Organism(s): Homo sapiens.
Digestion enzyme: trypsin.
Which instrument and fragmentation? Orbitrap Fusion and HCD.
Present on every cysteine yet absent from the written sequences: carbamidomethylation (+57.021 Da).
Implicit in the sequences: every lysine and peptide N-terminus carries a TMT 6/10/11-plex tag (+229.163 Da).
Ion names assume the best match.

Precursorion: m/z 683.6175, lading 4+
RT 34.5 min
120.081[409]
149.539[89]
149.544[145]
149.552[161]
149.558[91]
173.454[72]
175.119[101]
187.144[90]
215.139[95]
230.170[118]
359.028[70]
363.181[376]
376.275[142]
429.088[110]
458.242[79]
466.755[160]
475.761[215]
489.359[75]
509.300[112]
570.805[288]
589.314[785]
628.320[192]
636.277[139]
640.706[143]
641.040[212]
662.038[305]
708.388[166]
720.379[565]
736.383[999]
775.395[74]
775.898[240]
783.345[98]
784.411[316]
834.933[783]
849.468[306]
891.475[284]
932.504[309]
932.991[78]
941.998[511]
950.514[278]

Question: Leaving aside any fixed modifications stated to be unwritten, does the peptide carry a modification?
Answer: No.

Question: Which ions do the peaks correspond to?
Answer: y1 = 175.12, y3 = 363.18, y6 = 636.28, y7 = 783.35, y8²⁺ = 570.81, y9²⁺ = 628.32, y11²⁺ = 720.38, y12²⁺ = 784.41, y13²⁺ = 834.93, y14²⁺ = 891.48, y15²⁺ = 942.00, b4 = 589.31, b5 = 736.38, b6 = 849.47, b7 = 950.51, y12-NH3²⁺ = 775.90, y15-H2O²⁺ = 932.99, b7-H2O = 932.50, a5 = 708.39, int LT-CO = 187.14, int LT = 215.14, Imm-F = 120.08, tag ion = 230.17

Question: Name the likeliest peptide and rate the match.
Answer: STGNFLTLTQAIDKFSADGMR
Estimated confidence: near certain
Runners-up: n/a

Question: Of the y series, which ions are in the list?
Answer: y1, y3, y6, y7, y8, y9, y11, y12, y13, y14 and y15.

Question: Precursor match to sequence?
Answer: -0.3 ppm, based on a calculated m/z of 683.6177.

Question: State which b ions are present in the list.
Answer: b4, b5, b6 and b7.